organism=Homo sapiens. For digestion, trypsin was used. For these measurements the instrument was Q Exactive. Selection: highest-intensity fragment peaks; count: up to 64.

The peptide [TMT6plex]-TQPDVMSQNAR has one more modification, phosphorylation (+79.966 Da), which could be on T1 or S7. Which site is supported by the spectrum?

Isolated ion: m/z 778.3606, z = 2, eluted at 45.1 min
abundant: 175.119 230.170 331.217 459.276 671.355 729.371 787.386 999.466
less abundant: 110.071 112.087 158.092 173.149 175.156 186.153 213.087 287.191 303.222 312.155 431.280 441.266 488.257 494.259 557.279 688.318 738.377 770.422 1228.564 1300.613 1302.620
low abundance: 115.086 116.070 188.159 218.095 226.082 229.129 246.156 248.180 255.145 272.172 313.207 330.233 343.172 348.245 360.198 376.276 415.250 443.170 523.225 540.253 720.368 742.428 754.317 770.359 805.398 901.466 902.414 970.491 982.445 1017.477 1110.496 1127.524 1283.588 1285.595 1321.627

For b1 at 331.217, b2 at 459.276 and b4 at 671.355, S7 gives a match and placement on T1 gives none. [TMT6plex]-TQPDVMS[Phospho]QNAR, with S7 as the site.

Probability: 0.99
Peaks accounted for:
m/z 112.087: R-NH3 immonium
m/z 158.092: y1-NH3
m/z 175.119: y1
m/z 213.087: PD internal
m/z 229.129: y2-NH3
m/z 230.170: cleaved tag
m/z 246.156: y2
m/z 303.222: a1
m/z 312.155: PDV internal
m/z 331.217: b1
m/z 343.172: y3-NH3
m/z 360.198: y3
m/z 431.280: a2
m/z 441.266: b2-H2O
m/z 459.276: b2
m/z 488.257: y4
m/z 557.279: y5-H3PO4
m/z 671.355: b4
m/z 688.318: y6-H3PO4
m/z 729.371: precursor-H3PO4++
m/z 742.428: a5
m/z 770.422: b5
m/z 787.386: y7-H3PO4
m/z 901.466: b6
m/z 902.414: y8-H3PO4
m/z 970.491: b7-H3PO4
m/z 999.466: y9-H3PO4
m/z 1127.524: y10-H3PO4